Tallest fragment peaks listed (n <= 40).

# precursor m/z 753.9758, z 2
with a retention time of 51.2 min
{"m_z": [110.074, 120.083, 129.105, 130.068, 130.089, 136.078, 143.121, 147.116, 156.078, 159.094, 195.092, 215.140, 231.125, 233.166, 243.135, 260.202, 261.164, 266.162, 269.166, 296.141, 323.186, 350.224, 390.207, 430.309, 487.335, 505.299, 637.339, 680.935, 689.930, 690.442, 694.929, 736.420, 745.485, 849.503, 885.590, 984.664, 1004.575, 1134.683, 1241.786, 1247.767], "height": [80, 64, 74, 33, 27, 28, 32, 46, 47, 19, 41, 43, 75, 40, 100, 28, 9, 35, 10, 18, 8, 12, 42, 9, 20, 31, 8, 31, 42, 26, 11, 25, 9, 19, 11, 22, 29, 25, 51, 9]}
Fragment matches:
immonium H	110.074
y1-H2O	129.105
y1-NH3	130.089
y1	147.116
y2	260.202
b2	266.162
HGT internal	296.141
b3	323.186
y4	430.309
y5	487.335
b5-H2O	505.299
b14^2	680.935
y14^2	689.930
y9	885.590
y10	984.664
b12	1134.683
y13	1241.786
b13	1247.767
Putative IDs:
#1 KHGTVVLTALGGILK (confidence 99%)
PTMs: none
Chemical formula: C69H123N19O18
Theoretical neutral mass: 1505.9293 Da
Mass error: +5.1 ppm
Share of listed intensity explained: 44%
Backbone bonds with an ion: 10 of 14
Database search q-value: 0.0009
Species: Equus caballus

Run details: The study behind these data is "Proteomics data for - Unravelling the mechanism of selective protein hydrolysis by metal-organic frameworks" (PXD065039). Sampled organism(s): Bos taurus. The study asks how the zirconium metal-organic framework UiO-66 selectively hydrolyses whole proteins. Purified proteins (bovine cytochrome c and hemoglobin, horse myoglobin) were incubated with UiO-66 and the resulting peptides were analysed by LC-MS/MS and compared with molecular docking to find the cleavage sites. Recorded for this sample: material: purified myoglobin; treatment: UiO-66 hydrolysis. The enzyme used for digestion was trypsin. Instrument: Q Exactive HF.